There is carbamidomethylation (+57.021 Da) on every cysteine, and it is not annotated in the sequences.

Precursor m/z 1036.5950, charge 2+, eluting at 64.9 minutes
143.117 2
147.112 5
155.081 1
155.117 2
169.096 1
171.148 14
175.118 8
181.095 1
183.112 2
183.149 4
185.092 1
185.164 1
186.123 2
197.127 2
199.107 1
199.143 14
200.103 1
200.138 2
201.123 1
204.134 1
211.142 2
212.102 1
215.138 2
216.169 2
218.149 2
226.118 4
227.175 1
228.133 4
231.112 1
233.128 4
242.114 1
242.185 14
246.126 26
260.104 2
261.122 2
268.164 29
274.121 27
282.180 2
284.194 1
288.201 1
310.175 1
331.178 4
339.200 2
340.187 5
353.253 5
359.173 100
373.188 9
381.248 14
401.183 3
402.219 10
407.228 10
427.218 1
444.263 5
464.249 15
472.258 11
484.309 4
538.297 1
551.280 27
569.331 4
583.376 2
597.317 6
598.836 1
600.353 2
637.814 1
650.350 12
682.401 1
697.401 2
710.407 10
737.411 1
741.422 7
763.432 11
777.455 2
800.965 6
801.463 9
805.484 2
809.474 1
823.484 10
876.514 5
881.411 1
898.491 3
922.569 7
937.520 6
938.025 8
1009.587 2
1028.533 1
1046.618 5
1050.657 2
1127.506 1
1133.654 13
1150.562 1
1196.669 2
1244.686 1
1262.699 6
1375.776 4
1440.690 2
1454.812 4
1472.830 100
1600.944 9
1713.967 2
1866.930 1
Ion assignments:
- y1 +K, 147.112
- y2 +Y, 310.175
- y3 +P, 407.228
- y4 +G, 464.249
- y5 +S, 551.280
- y6 +V, 650.350
- y7 +L, 763.432
- y8 +L, 876.514
- y10 +GL, 1046.618
- y11 +S, 1133.654
- y12 +E, 1262.699
- y13 +L, 1375.776
- y14 +P, 1472.830
- y15 +K, 1600.944
- y15 2+, 800.965
- y17 2+ +CL, 937.520
- b2 +VV, 199.143
- b3 +C, 359.173
- b4 +L, 472.258
- b5 +K, 600.353
- b6 +P, 697.401
- b11, 1196.669
- b11 2+, 598.836
- y12-H2O, 1244.686
- y14-H2O, 1454.812
- a2, 171.148
- a3, 331.178
- a4, 444.263
- int(GP), 155.081
- int(PL-CO), 183.149
- int(PL), 211.142
- int(LL), 227.175
- int(PY-CO), 233.128
- int(SGP), 242.114
- int(LK), 242.185
- int(CL-CO), 246.126
- int(VC), 260.104
- int(PY), 261.122
- int(CL), 274.121
- int(GLL), 284.194
- int(PLE), 340.187
- int(VCL), 373.188
- int(PLES), 427.218
- y15 2+ isotope, 801.463
- y17 2+ isotope, 938.025
Proposed peptide: VVCLKPLESGLLLVSGPYK
Estimated probability: 0.99
Alternatives: none found
Mods: only the fixed ones
Elemental formula: C96H162N22O26S
Mass error: +0.2 ppm
Protein match: 60S ribosomal protein L6 (PTTT1_LOCUS46281, A0A8J9TCI9)
Protein positions: 68-86
Organism: Phaeodactylum tricornutum

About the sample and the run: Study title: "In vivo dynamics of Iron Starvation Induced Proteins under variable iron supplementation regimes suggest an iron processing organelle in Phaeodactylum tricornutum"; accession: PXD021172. The sample was prepared from Phaeodactylum tricornutum. Proteolysis was carried out with trypsin. MS instrument: Q Exactive Plus.